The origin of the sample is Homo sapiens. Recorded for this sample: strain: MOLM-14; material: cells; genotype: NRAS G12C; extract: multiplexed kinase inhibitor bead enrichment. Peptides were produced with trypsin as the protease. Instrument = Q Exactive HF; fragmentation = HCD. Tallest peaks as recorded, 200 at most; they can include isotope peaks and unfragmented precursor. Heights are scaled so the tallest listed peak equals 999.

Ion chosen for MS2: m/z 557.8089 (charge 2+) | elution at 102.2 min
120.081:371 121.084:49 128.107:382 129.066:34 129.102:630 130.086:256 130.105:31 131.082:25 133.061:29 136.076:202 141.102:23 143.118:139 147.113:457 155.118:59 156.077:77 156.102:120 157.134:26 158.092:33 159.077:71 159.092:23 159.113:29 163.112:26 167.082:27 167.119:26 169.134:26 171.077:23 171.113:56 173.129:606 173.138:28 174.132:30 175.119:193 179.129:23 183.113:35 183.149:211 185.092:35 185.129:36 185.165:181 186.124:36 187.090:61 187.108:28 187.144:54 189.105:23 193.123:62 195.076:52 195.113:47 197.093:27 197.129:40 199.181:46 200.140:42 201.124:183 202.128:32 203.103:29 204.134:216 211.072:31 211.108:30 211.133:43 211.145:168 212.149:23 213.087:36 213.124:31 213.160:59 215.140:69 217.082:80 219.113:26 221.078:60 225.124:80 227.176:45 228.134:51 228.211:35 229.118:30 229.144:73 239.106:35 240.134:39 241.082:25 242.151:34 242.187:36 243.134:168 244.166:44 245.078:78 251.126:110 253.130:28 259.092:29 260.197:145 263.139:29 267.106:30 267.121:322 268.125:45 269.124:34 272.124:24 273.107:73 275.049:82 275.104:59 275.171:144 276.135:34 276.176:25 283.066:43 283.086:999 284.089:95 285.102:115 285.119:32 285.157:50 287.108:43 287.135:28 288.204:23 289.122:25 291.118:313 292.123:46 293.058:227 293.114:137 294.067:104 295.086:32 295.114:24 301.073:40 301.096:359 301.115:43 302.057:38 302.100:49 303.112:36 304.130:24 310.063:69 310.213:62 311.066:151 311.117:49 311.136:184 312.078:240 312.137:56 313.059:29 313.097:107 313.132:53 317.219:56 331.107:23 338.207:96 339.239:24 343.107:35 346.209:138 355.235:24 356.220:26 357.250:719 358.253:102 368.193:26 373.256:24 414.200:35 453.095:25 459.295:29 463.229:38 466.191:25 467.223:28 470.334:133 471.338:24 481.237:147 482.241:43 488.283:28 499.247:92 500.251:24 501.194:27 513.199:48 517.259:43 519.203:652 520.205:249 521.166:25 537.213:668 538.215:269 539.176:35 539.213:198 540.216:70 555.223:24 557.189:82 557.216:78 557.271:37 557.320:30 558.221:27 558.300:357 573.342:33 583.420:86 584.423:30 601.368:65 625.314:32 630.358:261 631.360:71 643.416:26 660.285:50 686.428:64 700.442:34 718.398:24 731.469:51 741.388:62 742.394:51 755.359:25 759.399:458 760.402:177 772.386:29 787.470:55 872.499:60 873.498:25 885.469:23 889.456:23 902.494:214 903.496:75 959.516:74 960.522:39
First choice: [Acetyl]-ISIEGNIAAGK (fairly confident, 90%)
Theoretical neutral mass: 1113.6030 Da | Mass error: +0.2 ppm | Explained intensity: 22% | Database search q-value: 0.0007 | From protein: Deoxycytidine kinase (DCK, P27707) | Position in protein: 24-34 | Measured neutral mass: 1113.603 Da
Labelled peaks: 129.10 (y1-H2O+) | 759.40 (y8+) | 147.11 (y1+) | 128.11 (a1+) | 630.36 (y7+) | 130.09 (y1-NH3+) | 204.13 (y2+) | 760.40 (y8+ 13C) | 243.13 (b2+) | 275.17 (y3+) | 346.21 (y4+) | 156.10 (b1+) | 338.21 (b3-H2O+) | 225.12 (b2-H2O+) | 959.52 (y10+) | 631.36 (y7+ 13C) | 215.14 (a2+) | 741.39 (y8-H2O+) | 742.39 (y8-H2O+ 13C) | 285.16 (internal-GNI) | 301.12 (internal-EGN) | 960.52 (y10+ 13C) | 186.12 (y2-H2O+) | 414.20 (internal-IEGN) | 573.34 (y6+) | 130.11 (y1-H2O+ 13C) | 459.30 (y5+) | 187.11 (y2-NH3+) | 356.22 (b3+) | 276.18 (y3+ 13C)